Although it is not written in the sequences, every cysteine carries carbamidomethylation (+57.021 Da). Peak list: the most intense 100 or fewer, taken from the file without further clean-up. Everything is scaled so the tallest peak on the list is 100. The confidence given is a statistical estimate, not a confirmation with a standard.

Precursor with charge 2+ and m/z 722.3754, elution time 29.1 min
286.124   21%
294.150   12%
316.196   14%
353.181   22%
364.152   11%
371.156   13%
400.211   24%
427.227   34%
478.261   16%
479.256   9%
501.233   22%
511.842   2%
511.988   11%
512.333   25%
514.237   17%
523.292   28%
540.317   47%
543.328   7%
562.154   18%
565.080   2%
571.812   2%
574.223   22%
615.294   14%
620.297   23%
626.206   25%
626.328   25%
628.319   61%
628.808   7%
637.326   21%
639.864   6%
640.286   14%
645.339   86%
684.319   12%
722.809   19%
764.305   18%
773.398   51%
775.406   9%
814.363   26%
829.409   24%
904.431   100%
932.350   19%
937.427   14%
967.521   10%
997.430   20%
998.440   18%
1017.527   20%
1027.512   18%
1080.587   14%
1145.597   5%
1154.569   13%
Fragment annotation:
  645.339 y6
  773.398 y7 +Q
  904.431 y8 +M
  1017.527 y9 +L
  1145.597 y10 +Q
  637.326 y11^2 +Q
  427.227 b4
  540.317 b5 +L
  967.521 b9
  1080.587 b10 +L
  628.319 y6-NH3
  628.808 y11-NH3^2
  523.292 b5-NH3
First choice: AVQQLMQPALGCK, 99%
Modifications: only the fixed ones
Cleavages seen: 8 of 12
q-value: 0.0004
Protein match: Dynamin-related GTPase (CHLRE_17g724150v5, A0A2K3CQI1)
Position in protein: 431-443
Neutral mass: 1442.736 Da

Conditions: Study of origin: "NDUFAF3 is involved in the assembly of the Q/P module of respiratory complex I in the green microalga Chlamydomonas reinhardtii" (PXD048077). The sample material stems from Chlamydomonas reinhardtii. Sample conditions: material: purified mitochondria; extract: immunoprecipitation eluate. Cleaved with trypsin. MS/MS acquired on Q Exactive.